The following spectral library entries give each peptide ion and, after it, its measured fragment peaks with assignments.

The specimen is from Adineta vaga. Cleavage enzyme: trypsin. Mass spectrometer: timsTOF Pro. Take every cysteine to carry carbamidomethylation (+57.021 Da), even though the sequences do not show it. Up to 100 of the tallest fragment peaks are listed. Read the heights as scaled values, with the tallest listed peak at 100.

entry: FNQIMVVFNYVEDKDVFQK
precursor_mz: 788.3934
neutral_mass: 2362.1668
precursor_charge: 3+
ms2:
- mz: 217.099
  intensity: 2
- mz: 242.147
  intensity: 2
- mz: 242.152
  intensity: 1
- mz: 243.110
  intensity: 2
  assignment: "internal-NQ"
- mz: 245.091
  intensity: 2
  assignment: "b2-NH3"
- mz: 262.106
  intensity: 2
- mz: 262.118
  intensity: 7
  assignment: "b2"
- mz: 279.141
  intensity: 2
- mz: 330.185
  intensity: 3
  assignment: "internal-MVV"
- mz: 339.164
  intensity: 2
- mz: 344.207
  intensity: 1
- mz: 356.162
  intensity: 3
- mz: 356.194
  intensity: 3
  assignment: "internal-NQI"
- mz: 361.181
  intensity: 3
- mz: 373.150
  intensity: 7
  assignment: "b3-NH3"
- mz: 390.176
  intensity: 24
  assignment: "b3"
- mz: 422.241
  intensity: 4
  assignment: "y3"
- mz: 441.214
  intensity: 7
- mz: 455.231
  intensity: 1
- mz: 458.241
  intensity: 7
- mz: 470.202
  intensity: 2
- mz: 472.258
  intensity: 2
  assignment: "internal-QIMV"
- mz: 475.268
  intensity: 3
  assignment: "a4"
- mz: 486.234
  intensity: 9
  assignment: "b4-NH3"
- mz: 503.262
  intensity: 16
  assignment: "b4"
- mz: 504.278
  intensity: 2
  assignment: "y4-NH3"
- mz: 521.307
  intensity: 5
  assignment: "y4"
- mz: 554.298
  intensity: 2
- mz: 568.269
  intensity: 2
- mz: 571.325
  intensity: 2
- mz: 587.265
  intensity: 1
- mz: 605.309
  intensity: 2
- mz: 617.280
  intensity: 3
  assignment: "b5-NH3"
- mz: 618.329
  intensity: 2
  assignment: "y5-H2O"
- mz: 623.310
  intensity: 2
- mz: 634.300
  intensity: 6
  assignment: "b5"
- mz: 637.333
  intensity: 2
- mz: 687.354
  intensity: 2
- mz: 695.707
  intensity: 1
- mz: 702.362
  intensity: 2
- mz: 703.387
  intensity: 2
- mz: 716.343
  intensity: 4
  assignment: "b6-NH3"
- mz: 733.368
  intensity: 5
  assignment: "b6"
- mz: 737.341
  intensity: 2
- mz: 750.342
  intensity: 2
- mz: 754.357
  intensity: 2
- mz: 757.859
  intensity: 1
  assignment: "y12-NH3²⁺"
- mz: 758.370
  intensity: 2
- mz: 764.430
  intensity: 4
  assignment: "y6"
- mz: 782.394
  intensity: 4
  assignment: "p-H2O³⁺"
- mz: 815.405
  intensity: 2
  assignment: "b7-NH3"
- mz: 832.439
  intensity: 1
  assignment: "b7"
- mz: 879.455
  intensity: 4
  assignment: "y7"
- mz: 922.464
  intensity: 1
- mz: 922.951
  intensity: 2
- mz: 930.399
  intensity: 1
- mz: 978.481
  intensity: 3
- mz: 1008.499
  intensity: 9
  assignment: "y8"
- mz: 1042.522
  intensity: 6
  assignment: "y17-H2O²⁺"
- mz: 1093.551
  intensity: 2
  assignment: "b9"
- mz: 1105.621
  intensity: 2
- mz: 1106.574
  intensity: 5
- mz: 1107.566
  intensity: 16
  assignment: "y9"
- mz: 1111.518
  intensity: 1
- mz: 1114.545
  intensity: 4
- mz: 1209.578
  intensity: 1
- mz: 1259.656
  intensity: 1
- mz: 1270.641
  intensity: 8
  assignment: "y10"
- mz: 1384.685
  intensity: 1
  assignment: "y11"
- mz: 1384.696
  intensity: 2
- mz: 1385.675
  intensity: 2
- mz: 1531.722
  intensity: 2
- mz: 1531.741
  intensity: 24
  assignment: "y12"
- mz: 1630.808
  intensity: 40
  assignment: "y13"
- mz: 1712.866
  intensity: 3
  assignment: "y14-NH3"
- mz: 1729.879
  intensity: 42
  assignment: "y14"
- mz: 1860.920
  intensity: 100
  assignment: "y15"
- mz: 1860.937
  intensity: 3
- mz: 1870.904
  intensity: 6
- mz: 1921.913
  intensity: 2
- mz: 1974.003
  intensity: 58
  assignment: "y16"
- mz: 2069.039
  intensity: 1
- mz: 2084.044
  intensity: 40
  assignment: "y17-H2O"
- mz: 2102.057
  intensity: 41
  assignment: "y17"
- mz: 2102.955
  intensity: 2
- mz: 2113.059
  intensity: 2
- mz: 2181.032
  intensity: 2
- mz: 2181.064
  intensity: 9
- mz: 2199.083
  intensity: 2
- mz: 2210.044
  intensity: 4
- mz: 2216.114
  intensity: 18
  assignment: "y18"
- mz: 2226.088
  intensity: 2
- mz: 2227.086
  intensity: 5
- mz: 2345.146
  intensity: 10
- mz: 2345.156
  intensity: 10
- mz: 2363.175
  intensity: 18
  assignment: "p"
- mz: 2445.711
  intensity: 19
- mz: 2796.897
  intensity: 4
- mz: 4784.870
  intensity: 2
- mz: 5000.000
  intensity: 6
Conf.: 99%

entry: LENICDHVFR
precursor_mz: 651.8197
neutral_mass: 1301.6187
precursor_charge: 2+
ms2:
- mz: 215.139
  intensity: 3
  assignment: "a2"
- mz: 224.062
  intensity: 2
- mz: 227.067
  intensity: 2
- mz: 243.132
  intensity: 11
  assignment: "b2"
- mz: 244.100
  intensity: 2
- mz: 256.126
  intensity: 3
- mz: 282.112
  intensity: 5
- mz: 312.160
  intensity: 2
- mz: 322.188
  intensity: 11
  assignment: "y2"
- mz: 340.155
  intensity: 8
- mz: 357.177
  intensity: 25
  assignment: "b3"
- mz: 358.150
  intensity: 2
- mz: 358.165
  intensity: 2
- mz: 358.190
  intensity: 3
- mz: 370.212
  intensity: 2
- mz: 385.175
  intensity: 4
- mz: 413.129
  intensity: 3
- mz: 421.256
  intensity: 13
  assignment: "y3"
- mz: 426.243
  intensity: 3
- mz: 431.235
  intensity: 3
- mz: 442.268
  intensity: 10
- mz: 460.224
  intensity: 3
- mz: 478.725
  intensity: 6
- mz: 484.195
  intensity: 3
- mz: 484.238
  intensity: 2
- mz: 485.246
  intensity: 3
- mz: 489.231
  intensity: 3
- mz: 501.229
  intensity: 3
- mz: 503.190
  intensity: 3
  assignment: "internal-NICD"
- mz: 508.755
  intensity: 2
- mz: 512.198
  intensity: 2
- mz: 513.732
  intensity: 4
- mz: 521.735
  intensity: 3
- mz: 522.230
  intensity: 5
- mz: 526.207
  intensity: 3
  assignment: "internal-ICDH"
- mz: 542.282
  intensity: 4
- mz: 558.298
  intensity: 3
- mz: 558.316
  intensity: 48
  assignment: "y4"
- mz: 560.279
  intensity: 4
- mz: 568.325
  intensity: 3
- mz: 572.298
  intensity: 6
- mz: 586.270
  intensity: 18
  assignment: "y9-H2O²⁺"
- mz: 594.311
  intensity: 2
- mz: 600.759
  intensity: 15
- mz: 602.256
  intensity: 2
- mz: 612.257
  intensity: 4
- mz: 621.314
  intensity: 2
- mz: 622.336
  intensity: 2
- mz: 625.278
  intensity: 4
- mz: 629.310
  intensity: 3
- mz: 633.808
  intensity: 5
- mz: 635.800
  intensity: 2
- mz: 644.866
  intensity: 4
- mz: 654.323
  intensity: 4
- mz: 673.340
  intensity: 37
  assignment: "y5"
- mz: 674.367
  intensity: 3
- mz: 677.269
  intensity: 3
- mz: 677.838
  intensity: 6
- mz: 691.346
  intensity: 2
- mz: 709.342
  intensity: 3
- mz: 723.344
  intensity: 14
- mz: 739.320
  intensity: 7
- mz: 743.366
  intensity: 3
- mz: 772.339
  intensity: 3
- mz: 772.426
  intensity: 2
- mz: 786.445
  intensity: 2
- mz: 815.373
  intensity: 4
- mz: 816.349
  intensity: 14
  assignment: "y6-NH3"
- mz: 822.411
  intensity: 27
- mz: 826.387
  intensity: 3
- mz: 833.371
  intensity: 100
  assignment: "y6"
- mz: 843.356
  intensity: 13
- mz: 845.348
  intensity: 3
- mz: 854.377
  intensity: 7
  assignment: "a7"
- mz: 860.454
  intensity: 2
- mz: 882.375
  intensity: 6
  assignment: "b7"
- mz: 895.392
  intensity: 2
- mz: 935.490
  intensity: 15
- mz: 944.535
  intensity: 3
- mz: 946.456
  intensity: 32
  assignment: "y7"
- mz: 956.449
  intensity: 3
- mz: 981.446
  intensity: 5
  assignment: "b8"
- mz: 988.499
  intensity: 5
- mz: 1006.534
  intensity: 3
- mz: 1060.499
  intensity: 78
  assignment: "y8"
- mz: 1071.473
  intensity: 3
- mz: 1099.579
  intensity: 2
- mz: 1128.524
  intensity: 3
  assignment: "b9"
- mz: 1172.504
  intensity: 4
  assignment: "y9-NH3"
- mz: 1189.540
  intensity: 36
  assignment: "y9"
- mz: 1200.505
  intensity: 16
- mz: 1200.524
  intensity: 3
- mz: 1266.609
  intensity: 12
- mz: 1284.605
  intensity: 18
- mz: 1286.627
  intensity: 7
- mz: 1302.629
  intensity: 85
  assignment: "p"
- mz: 1304.701
  intensity: 17
- mz: 1565.784
  intensity: 6
- mz: 1955.069
  intensity: 7
- mz: 3915.283
  intensity: 5
Conf.: 99%